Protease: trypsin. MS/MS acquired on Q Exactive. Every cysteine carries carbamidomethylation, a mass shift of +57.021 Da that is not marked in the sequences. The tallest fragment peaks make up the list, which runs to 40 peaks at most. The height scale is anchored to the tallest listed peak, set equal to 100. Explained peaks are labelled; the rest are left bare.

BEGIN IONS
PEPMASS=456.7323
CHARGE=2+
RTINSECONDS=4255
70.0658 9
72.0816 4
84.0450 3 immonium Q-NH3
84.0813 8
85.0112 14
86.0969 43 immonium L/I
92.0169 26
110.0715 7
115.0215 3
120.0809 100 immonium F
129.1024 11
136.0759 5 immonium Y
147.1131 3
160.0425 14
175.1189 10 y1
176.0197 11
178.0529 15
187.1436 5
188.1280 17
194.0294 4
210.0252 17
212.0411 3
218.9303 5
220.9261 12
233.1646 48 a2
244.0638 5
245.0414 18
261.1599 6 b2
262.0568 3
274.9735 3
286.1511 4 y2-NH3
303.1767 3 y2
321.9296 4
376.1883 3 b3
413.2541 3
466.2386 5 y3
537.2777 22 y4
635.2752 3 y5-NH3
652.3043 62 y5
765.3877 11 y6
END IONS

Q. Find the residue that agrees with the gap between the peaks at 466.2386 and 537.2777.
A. Here the gap is 71.0391, a match for alanine (A) with its residue mass of 71.0371.

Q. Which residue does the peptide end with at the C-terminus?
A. R (arginine).

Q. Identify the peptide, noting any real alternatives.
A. FLDAYQR - near certain, 99%

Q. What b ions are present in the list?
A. b2 and b3.